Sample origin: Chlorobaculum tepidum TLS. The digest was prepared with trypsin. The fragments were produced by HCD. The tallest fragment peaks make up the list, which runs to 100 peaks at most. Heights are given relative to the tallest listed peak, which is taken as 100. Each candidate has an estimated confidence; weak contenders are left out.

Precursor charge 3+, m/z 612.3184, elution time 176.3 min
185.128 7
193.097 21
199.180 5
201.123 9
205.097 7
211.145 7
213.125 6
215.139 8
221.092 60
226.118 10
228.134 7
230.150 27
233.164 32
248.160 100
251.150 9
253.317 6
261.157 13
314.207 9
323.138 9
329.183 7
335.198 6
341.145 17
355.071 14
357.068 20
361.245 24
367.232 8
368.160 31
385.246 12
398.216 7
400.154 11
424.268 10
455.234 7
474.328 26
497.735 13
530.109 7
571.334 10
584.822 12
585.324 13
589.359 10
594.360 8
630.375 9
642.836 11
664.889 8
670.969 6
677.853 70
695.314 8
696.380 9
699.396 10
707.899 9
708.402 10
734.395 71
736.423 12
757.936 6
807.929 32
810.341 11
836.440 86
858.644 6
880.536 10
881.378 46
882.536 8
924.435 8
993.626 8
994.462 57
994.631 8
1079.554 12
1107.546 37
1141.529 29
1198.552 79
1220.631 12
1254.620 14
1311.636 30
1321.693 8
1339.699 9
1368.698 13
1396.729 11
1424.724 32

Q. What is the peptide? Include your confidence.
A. YGFIADREFFDLLTK
Match confidence: near certain

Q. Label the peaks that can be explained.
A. 248.16 [y2], 836.44 [y14²⁺], 734.40 [y12²⁺], 677.85 [y11²⁺], 221.09 [b2], 807.93 [y13²⁺], 368.16 [b3], 230.15 [y2-H2O], 474.33 [y4], 361.25 [y3], 193.10 [a2], 585.32 [y9²⁺ isotope], 584.82 [y9²⁺], 736.42 [y6], 589.36 [y5], 215.14 [internal-LT], 205.10 [internal-GF], 185.13 [internal-IA]
Probable second peptide in the scan: RIPGFPIVLHGASSVPQDLVQM(+15.99)INAHGGK, 5+, precursor 611.73. Ions: 261.16 [y3], 398.22 [y4], 424.27 [b4], 571.33 [b5], 696.38 [y7], 880.54 [b8], 993.63 [b9]